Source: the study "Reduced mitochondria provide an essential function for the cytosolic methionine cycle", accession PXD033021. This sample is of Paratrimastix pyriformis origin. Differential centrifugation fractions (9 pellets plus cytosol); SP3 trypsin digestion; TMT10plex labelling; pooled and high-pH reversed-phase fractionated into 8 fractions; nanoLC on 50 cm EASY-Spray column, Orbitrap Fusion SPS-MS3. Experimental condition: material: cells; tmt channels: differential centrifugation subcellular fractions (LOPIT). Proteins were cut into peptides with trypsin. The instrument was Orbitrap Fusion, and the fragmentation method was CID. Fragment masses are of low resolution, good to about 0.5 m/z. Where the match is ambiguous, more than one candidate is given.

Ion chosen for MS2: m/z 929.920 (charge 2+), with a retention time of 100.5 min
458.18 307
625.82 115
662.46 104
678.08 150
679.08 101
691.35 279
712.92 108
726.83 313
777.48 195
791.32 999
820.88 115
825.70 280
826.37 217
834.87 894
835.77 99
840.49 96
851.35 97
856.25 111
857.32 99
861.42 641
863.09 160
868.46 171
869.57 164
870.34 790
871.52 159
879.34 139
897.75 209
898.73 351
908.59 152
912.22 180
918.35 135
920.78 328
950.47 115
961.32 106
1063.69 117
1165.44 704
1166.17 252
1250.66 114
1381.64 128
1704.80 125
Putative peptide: [TMT6plex]-ERYPWC[Carbamidomethyl]EMAESAT, 99%
Monoisotopic mass: 1857.8229 Da | Matched intensity: 45% | Cleavages seen: 7 of 12 | Source protein: Beta-alanine synthase (PAPYR_7641, A0ABQ8UCJ0) | Protein positions: 134-146 | Species: Paratrimastix pyriformis
Identified fragments:
458.18 307 ?
625.82 115 b7 2+
662.46 104 ?
678.08 150 ?
679.08 101 ?
691.35 279 b8 2+
712.92 108 ?
726.83 313 b9 2+
777.48 195 ?
791.32 999 b10 2+
820.88 115 ?
825.70 280 ?
826.37 217 ?
834.87 894 b11 2+
835.77 99 ?
840.49 96 ?
851.35 97 ?
856.25 111 ?
857.32 99 ?
861.42 641 ?
863.09 160 ?
868.46 171 ?
869.57 164 ?
870.34 790 b12 2+
871.52 159 ?
879.34 139 ?
897.75 209 ?
898.73 351 y8
908.59 152 ?
912.22 180 ?
918.35 135 ?
920.78 328 prec-H2O 2+
950.47 115 ?
961.32 106 b5
1063.69 117 ?
1165.44 704 ?
1166.17 252 ?
1250.66 114 b7
1381.64 128 b8
1704.80 125 ?